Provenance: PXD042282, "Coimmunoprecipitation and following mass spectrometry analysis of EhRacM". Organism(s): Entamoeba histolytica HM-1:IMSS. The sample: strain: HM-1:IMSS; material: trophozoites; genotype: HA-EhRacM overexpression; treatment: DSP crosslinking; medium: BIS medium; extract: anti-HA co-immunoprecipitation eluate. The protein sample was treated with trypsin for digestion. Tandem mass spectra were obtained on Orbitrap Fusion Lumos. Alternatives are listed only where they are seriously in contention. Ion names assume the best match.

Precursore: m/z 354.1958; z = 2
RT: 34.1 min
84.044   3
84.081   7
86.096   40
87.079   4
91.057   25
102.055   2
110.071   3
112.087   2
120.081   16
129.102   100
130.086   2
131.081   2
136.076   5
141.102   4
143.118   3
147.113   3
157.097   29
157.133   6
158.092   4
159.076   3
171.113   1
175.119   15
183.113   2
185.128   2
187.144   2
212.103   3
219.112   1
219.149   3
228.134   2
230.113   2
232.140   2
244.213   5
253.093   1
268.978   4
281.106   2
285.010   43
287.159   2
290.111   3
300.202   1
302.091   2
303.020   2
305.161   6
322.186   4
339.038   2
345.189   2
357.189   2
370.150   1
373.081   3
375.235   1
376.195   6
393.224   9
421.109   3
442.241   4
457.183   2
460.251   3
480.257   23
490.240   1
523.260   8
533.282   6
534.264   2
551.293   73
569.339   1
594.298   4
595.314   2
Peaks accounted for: 175.119 y1 +R | 322.186 y2 +F | 393.224 y3 +A | 480.257 y4 +S | 551.293 y5 +A | 157.097 b2 +GV | 228.134 b3 +A | 158.092 y1-17 | 305.161 y2-17 | 376.195 y3-17 | 534.264 y5-17 | 129.102 a2 | 345.189 precursor-18^2 | 131.081 int(AS-28) | 143.118 int(VA-28) | 159.076 int(AS) | 171.113 int(VA) | 212.103 int(ASA-18) | 219.112 int(AF) | 230.113 int(ASA) | 112.087 imm R-17 | 120.081 imm F
Suggested sequence: GVASAFR (0.95)
Mods: none; Chemical formula: C31H50N10O9; Share of listed intensity explained: 58%; Precursor neutral mass: 706.377 Da; Order not fixed by the main ion series: G1-V2